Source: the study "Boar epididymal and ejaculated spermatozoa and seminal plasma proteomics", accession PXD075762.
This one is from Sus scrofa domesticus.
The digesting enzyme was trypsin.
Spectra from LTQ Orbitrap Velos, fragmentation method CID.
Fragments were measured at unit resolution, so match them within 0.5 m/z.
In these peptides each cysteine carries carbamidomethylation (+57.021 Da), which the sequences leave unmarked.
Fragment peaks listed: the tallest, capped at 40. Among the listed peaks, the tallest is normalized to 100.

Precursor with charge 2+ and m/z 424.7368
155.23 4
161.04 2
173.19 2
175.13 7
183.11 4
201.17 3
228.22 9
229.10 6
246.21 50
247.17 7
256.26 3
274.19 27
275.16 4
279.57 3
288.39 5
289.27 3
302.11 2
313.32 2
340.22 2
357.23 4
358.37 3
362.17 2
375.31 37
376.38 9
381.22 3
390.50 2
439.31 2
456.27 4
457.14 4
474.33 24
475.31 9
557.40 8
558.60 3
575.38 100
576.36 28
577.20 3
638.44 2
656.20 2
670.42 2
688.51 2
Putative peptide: CLTVSIR, near certain, 99%
PTMs: only the fixed ones
Chemical formula: C35H65N11O11S
Theoretical neutral mass: 847.4586 Da
Cleavages seen: 4 of 6
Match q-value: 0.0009
Precursor neutral mass: 847.459 Da
Order not fixed by the main ion series: T3-V4, S5-I6
Peaks accounted for:
155.23 4 unknown
161.04 2 unknown
173.19 2 unknown
175.13 7 y_1
183.11 4 unknown
201.17 3 unknown
228.22 9 unknown
229.10 6 unknown
246.21 50 a_2
247.17 7 unknown
256.26 3 b_2-H2O
274.19 27 b_2
275.16 4 unknown
279.57 3 unknown
288.39 5 unknown
289.27 3 unknown
302.11 2 unknown
313.32 2 unknown
340.22 2 unknown
357.23 4 b_3-H2O
358.37 3 unknown
362.17 2 unknown
375.31 37 y_3
376.38 9 y_3 M+1
381.22 3 unknown
390.50 2 unknown
439.31 2 unknown
456.27 4 unknown
457.14 4 unknown
474.33 24 y_4 or b_4
475.31 9 unknown
557.40 8 y_5-H2O
558.60 3 y_5-H2O M+1
575.38 100 y_5
576.36 28 y_5 M+1
577.20 3 unknown
638.44 2 unknown
656.20 2 unknown
670.42 2 unknown
688.51 2 y_6